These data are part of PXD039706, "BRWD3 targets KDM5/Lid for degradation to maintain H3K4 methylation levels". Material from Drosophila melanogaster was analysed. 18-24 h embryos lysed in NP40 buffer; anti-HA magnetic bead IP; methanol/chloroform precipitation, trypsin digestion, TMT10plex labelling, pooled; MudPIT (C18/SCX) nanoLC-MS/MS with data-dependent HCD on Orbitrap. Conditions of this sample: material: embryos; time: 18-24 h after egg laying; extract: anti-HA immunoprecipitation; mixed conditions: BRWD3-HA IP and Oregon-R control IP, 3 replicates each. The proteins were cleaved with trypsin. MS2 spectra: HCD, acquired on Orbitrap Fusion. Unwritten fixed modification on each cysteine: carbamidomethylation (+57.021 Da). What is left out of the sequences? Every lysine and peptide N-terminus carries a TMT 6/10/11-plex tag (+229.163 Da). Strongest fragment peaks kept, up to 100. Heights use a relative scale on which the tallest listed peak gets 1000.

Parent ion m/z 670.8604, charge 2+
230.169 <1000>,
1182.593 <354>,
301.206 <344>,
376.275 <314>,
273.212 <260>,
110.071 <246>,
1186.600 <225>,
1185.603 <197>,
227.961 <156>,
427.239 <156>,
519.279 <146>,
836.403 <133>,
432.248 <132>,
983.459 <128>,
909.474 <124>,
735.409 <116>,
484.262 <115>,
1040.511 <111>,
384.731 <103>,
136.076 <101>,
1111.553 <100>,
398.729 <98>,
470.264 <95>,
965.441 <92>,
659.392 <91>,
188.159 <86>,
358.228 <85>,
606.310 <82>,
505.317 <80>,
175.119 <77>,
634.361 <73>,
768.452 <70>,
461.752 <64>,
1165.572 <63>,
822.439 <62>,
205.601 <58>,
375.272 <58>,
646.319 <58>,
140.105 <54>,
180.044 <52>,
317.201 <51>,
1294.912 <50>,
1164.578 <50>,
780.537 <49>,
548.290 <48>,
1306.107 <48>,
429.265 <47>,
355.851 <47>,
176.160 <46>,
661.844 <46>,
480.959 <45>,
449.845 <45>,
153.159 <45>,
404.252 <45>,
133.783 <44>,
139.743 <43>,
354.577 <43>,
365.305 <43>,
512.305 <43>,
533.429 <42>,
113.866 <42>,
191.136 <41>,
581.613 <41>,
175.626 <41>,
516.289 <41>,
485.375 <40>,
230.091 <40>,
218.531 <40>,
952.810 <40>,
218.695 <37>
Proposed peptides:
1. AMSSTEEK: confident
Mods: only the fixed ones; Elemental formula: C50[13C]8H99N11[15N]2O20S; Calculated monoisotopic mass: 1339.7059 Da; Error: +0.2 ppm; Matched intensity: 43%; Cleavages seen: 7 of 7; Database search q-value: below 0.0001; Protein: dolichyl-diphosphooligosaccharide--protein glycotransferase (Stt3B, Q7KN63); Location: 612-619; Taxon: Drosophila melanogaster; Observed mass: 1339.706 Da; Order not shown by the fragments: none
Peaks accounted for: 230.169 = whole tag, 273.212 = a1, 301.206 = b1, 376.275 = y1, 404.252 = a2, 432.248 = b2, 505.317 = y2, 519.279 = b3, 606.310 = b4, 634.361 = y3, 735.409 = y4, 822.439 = y5, 836.403 = b6, 909.474 = y6, 965.441 = b7, 1040.511 = y7